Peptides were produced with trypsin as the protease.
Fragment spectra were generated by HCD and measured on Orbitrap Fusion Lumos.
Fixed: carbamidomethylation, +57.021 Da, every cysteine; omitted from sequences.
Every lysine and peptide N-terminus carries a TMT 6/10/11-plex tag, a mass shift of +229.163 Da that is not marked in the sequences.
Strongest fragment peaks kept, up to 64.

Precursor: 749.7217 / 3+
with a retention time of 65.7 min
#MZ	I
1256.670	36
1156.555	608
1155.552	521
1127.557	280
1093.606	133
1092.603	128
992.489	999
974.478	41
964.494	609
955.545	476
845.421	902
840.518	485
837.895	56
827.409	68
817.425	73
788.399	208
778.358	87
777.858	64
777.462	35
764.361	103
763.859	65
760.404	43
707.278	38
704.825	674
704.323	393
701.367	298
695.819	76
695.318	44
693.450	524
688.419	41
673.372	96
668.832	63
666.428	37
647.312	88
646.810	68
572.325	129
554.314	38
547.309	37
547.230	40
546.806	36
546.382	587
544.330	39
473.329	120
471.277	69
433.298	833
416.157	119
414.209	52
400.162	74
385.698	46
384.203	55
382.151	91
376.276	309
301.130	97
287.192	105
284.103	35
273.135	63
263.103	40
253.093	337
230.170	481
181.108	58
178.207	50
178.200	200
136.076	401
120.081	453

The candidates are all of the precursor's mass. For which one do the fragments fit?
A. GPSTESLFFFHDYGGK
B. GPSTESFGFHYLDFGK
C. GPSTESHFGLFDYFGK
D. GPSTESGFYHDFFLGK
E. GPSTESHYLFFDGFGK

D = GPSTESGFYHDFFLGK. Looking at matched b and y ions, we get 7 for A, 8 for B, 7 for C, 19 for D and 7 for E.

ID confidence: 99%
Interpreted peaks: 992.49 [b8] | 845.42 [b7] | 433.30 [y2] | 704.83 [b11(2+) 13C] | 964.49 [a8] | 1156.56 [b9 13C] | 546.38 [y3] | 693.45 [y4] | 1155.55 [b9] | 840.52 [y5] | 230.17 [whole tag] | 955.55 [y6] | 120.08 [immonium F] | 136.08 [immonium Y] | 704.32 [b11(2+)] | 253.09 [internal HD] | 376.28 [y1] | 701.37 [b5] | 1127.56 [a9] | 788.40 [b6] | 1093.61 [y7 13C] | 572.33 [b4] | 1092.60 [y7] | 416.16 [internal YHD] | 287.19 [b1] | 301.13 [internal YH] | 673.37 [a5] | 647.31 [b10(2+) 13C] | 778.36 [b12(2+) 13C] | 400.16 [internal HDF] | 817.43 [a7] | 471.28 [b3] | 646.81 [b10(2+)] | 827.41 [b7-18] | 777.86 [b12(2+)] | 273.14 [internal YH-28] | 695.32 [b11-18(2+)] | 760.40 [a6] | 974.48 [b8-18] | 263.10 [internal DF] | 547.23 [internal HDFF] | 544.33 [a4] | 554.31 [b4-18] | 547.31 [y7(2+) 13C] | 546.81 [y7(2+)]